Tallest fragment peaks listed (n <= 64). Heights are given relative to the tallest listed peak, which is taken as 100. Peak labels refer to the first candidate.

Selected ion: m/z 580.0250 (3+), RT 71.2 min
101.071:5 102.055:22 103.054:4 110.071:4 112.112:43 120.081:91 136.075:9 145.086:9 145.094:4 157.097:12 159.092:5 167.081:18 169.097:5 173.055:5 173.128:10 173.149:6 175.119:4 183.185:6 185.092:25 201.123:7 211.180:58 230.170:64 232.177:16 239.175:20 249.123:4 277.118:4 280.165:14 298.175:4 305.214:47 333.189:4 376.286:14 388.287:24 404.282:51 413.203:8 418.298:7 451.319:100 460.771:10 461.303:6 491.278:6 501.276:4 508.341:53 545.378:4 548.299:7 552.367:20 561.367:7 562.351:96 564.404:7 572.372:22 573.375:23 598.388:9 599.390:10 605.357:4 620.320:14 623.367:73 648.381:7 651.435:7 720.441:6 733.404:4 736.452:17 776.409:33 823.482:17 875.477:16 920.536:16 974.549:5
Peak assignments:
- y1, 451.319
- y2, 552.367
- y3, 651.435
- b2, 548.299
- b4, 776.409
- b5, 875.477
- b6, 974.549
- imm. Q, 101.071
- tag ion, 305.214
Peptide call: (tmtpro)-QDIDVVLVTK(tmtpro)
Confidence: 99%
Modifications: a TMTpro tag on the N-terminus and a TMTpro tag on K10
Precursor error: -0.1 ppm
Share of listed intensity explained: 19%
Bonds covered: 7 of 9

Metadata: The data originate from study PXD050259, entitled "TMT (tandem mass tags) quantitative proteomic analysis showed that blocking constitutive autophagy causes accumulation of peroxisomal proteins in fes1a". Sample source (organism): Arabidopsis thaliana. Sample details: material: seedlings; medium: MS solid medium. The proteins underwent trypsin digestion. How were the spectra acquired? On Q Exactive HF, using HCD.